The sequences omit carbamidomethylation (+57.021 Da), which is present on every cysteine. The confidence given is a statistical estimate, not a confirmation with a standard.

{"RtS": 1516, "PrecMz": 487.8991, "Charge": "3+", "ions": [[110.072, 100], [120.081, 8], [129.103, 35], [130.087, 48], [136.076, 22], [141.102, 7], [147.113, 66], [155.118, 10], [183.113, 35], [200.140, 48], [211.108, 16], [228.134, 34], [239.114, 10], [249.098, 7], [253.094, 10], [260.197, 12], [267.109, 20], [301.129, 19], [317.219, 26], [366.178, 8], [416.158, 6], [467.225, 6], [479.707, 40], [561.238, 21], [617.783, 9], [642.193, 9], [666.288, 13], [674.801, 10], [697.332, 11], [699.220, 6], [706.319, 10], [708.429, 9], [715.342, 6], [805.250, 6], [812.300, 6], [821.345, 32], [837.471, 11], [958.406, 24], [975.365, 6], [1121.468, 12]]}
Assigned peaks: 110.072 immonium H | 129.103 y1-H2O+ | 130.087 y1-NH3+ | 136.076 immonium Y | 147.113 y1+ | 200.140 a2+ | 211.108 b2-NH3+ | 228.134 b2+ | 253.094 int HD | 260.197 y2+ | 301.129 int YH | 317.219 y3+ | 416.158 int YHD | 479.707 y8++ | 561.238 y9++ | 617.783 y10++ | 666.288 y11-NH3++ | 674.801 y11++ | 706.319 y6+ | 821.345 y7+ | 958.406 y8+ | 1121.468 y9+
Proposed sequence: LNIYHDCNDGIK (very strong)
Elemental formula: C62H96N18O21S | Explained intensity: 77% | Backbone bonds with an ion: 9 of 11 | Measured neutral mass: 1460.675 Da

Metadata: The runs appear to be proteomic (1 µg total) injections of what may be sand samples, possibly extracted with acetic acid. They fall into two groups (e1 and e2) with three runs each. Protein cleavage by trypsin. Fragmentation: HCD.